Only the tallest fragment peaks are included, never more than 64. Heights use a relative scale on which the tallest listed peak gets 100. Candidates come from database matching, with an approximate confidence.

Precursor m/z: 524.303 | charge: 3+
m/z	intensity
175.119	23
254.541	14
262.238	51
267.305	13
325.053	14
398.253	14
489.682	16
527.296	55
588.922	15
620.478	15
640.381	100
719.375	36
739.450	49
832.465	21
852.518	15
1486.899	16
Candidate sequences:
1) SGKLDAFLVLE(-18.01)QLR [outside chance]
Interpreted peaks: y1 = 175.12 | y4 = 527.30 | y5 = 640.38 | y6 = 739.45 | b7 = 719.38 | b8 = 832.47 | y3-H2O = 398.25

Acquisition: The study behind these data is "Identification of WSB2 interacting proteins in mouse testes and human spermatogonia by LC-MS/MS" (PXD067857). Species listed for the study: Homo sapiens and Mus musculus. Sample details: material: testis lysate; treatment: control IgG pull-down. Enzyme: trypsin. MS instrument: Orbitrap Fusion Lumos. The software merged each recognised isotope cluster into one peak at charge 1.